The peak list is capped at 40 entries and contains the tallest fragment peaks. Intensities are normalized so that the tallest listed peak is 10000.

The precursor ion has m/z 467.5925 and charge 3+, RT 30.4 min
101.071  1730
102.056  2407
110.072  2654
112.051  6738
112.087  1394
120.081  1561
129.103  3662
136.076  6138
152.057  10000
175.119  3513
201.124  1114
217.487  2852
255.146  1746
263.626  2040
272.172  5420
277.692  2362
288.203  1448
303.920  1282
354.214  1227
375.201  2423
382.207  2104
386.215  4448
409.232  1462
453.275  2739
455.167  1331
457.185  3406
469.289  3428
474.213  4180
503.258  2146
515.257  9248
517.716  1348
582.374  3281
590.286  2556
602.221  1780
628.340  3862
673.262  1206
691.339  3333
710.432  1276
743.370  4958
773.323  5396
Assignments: 175.119 (y1); 375.201 (y3); 503.258 (y4); 590.286 (y5); 691.339 (y6); 469.289 (b4); 582.374 (b5); 710.432 (b6); 101.071 (Imm-Q); 102.056 (Imm-E); 112.087 (Imm-R-NH3)
Peptide call: LRQALQTSQAER [0.99]
PTMs: none
Elemental formula: C57H101N21O20
Calculated mass: 1399.7532 Da
Cleavages seen: 7 of 11
Source protein: Cingulin (Cgn, P59242)
Precursor neutral mass: 1399.756 Da
Stretches of unproven order: L1-A4, A10-E11
Probably co-isolated: KGC(cam)QPSDIENPR [z=3] - 272.172 (y2); 386.215 (y3); 474.213 (b4); 515.257 (y4); 628.340 (y5); 743.370 (y6); 773.323 (b7)

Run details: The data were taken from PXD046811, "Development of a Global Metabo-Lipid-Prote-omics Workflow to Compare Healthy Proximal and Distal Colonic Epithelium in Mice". The material is from Mus musculus. Recorded for this sample: genotype: wild type; health: healthy. The peptides come from proteins digested with trypsin. Mass spectrometer: Q Exactive HF-X. Fragmentation method: HCD.